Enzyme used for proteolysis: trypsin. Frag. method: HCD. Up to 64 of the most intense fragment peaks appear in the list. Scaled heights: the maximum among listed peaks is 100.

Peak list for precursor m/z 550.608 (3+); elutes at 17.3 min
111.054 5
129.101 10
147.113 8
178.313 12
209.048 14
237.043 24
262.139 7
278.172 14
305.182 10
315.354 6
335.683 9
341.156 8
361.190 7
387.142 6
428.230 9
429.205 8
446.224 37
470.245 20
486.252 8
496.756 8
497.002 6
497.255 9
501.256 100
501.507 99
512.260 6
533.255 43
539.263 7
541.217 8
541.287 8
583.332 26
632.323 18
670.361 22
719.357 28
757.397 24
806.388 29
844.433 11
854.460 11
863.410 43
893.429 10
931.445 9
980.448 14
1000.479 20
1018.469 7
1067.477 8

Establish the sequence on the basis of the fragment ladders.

The neutral mass is 1648.802 Da for the 3+ precursor at m/z 550.608.

y series, C-terminal residue first, counted from water plus a proton (19.018):
y1 147.113: +128.095 = K
y2 262.139: +115.026 = D
y4 446.224: +184.085 = a mass that would fit P + S
y5 533.255: +87.031 = S
y6 632.323: +99.068 = V
y7 719.357: +87.034 = S
y8 806.388: +87.031 = S
y9 893.429: +87.041 = S
y10 980.448: +87.019 = S
y11 1067.477: +87.029 = S
Last y ion to whole peptide (MH+): 582.33 = a gap that this step does not resolve

The b ladder begins at 1.007 (a proton) and is read from the N-terminus:
b 470.245: +469.238 = a gap that this step does not resolve
b 583.332: +113.087 = L/I
b 670.361: +87.029 = S
b 757.397: +87.036 = S
b 844.433: +87.036 = S

Result: <469.238>LSSSSSVS<184.085>DK, incomplete where a mass is shown. Read L as L or I.

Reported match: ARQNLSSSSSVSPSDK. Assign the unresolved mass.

ARQN accounts for the 469.238 gap (calc. 469.240).
PS accounts for the 184.085 gap (calc. 184.085).
Total: 1648.802 Da calculated, 1648.802 Da from the precursor.

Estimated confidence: 0.99
Fragment ions:
y1: 147.113
y2: 262.139
y4: 446.224
y5: 533.255
y6: 632.323
y7: 719.357
y8: 806.388
y9: 893.429
y10: 980.448
y11: 1067.477
b4: 470.245
b5: 583.332
b6: 670.361
b6++: 335.683
b7: 757.397
b8: 844.433
b9: 931.445
y1-H2O: 129.101
b10-H2O: 1000.479